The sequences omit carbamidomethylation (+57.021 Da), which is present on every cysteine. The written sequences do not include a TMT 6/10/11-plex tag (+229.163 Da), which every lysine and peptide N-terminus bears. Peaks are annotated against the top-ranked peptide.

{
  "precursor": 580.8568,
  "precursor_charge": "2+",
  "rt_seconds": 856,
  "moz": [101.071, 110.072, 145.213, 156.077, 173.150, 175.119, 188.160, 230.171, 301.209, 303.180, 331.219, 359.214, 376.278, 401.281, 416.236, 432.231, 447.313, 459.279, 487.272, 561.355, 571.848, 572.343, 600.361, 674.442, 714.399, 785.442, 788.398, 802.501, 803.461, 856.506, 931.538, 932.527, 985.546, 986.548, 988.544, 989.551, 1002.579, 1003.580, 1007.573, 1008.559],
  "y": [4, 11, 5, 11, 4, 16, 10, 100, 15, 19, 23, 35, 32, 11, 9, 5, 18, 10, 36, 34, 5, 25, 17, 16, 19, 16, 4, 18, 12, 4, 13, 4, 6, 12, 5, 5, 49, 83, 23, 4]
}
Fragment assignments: tag ion at 230.17 | a_1 at 331.22 | b_1 at 359.21 | y_1 at 376.28 | b_2 at 416.24 | y_2 at 447.31 | a_3 at 459.28 | b_3 at 487.27 | p-H2O++ at 571.85 | p-NH3++ at 572.34 | y_5 at 674.44 | b_6 at 714.40 | b_7 at 785.44 | y_7 at 802.50
Best candidate: EGAGVAAK
Est. probability: 90%
Mods: only the fixed ones
Calculated monoisotopic mass: 1159.6967 Da
Mass error: +2.0 ppm
Share of listed intensity explained: 48%
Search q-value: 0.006
Protein: RING finger protein 228 (RNF228, A0A7I2V3R4)
Residues: 23-30
Organism: Homo sapiens
Observed mass: 1159.699 Da
Stretches of unproven order: G4-A6

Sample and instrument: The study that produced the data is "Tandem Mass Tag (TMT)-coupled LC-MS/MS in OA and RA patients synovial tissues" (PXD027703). The sample was obtained from Homo sapiens. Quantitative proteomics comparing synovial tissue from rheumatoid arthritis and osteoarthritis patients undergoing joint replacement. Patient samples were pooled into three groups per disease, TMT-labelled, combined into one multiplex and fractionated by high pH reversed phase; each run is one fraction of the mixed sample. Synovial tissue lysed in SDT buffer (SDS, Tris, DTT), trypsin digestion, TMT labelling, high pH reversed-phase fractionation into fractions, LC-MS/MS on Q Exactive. The sample: run type: fraction series; material: synovial tissue; mixed groups: rheumatoid arthritis pools and osteoarthritis pools; extract: high pH reversed-phase peptide fraction. Digestion protease: trypsin. Instrument: Q Exactive (fragmentation by HCD).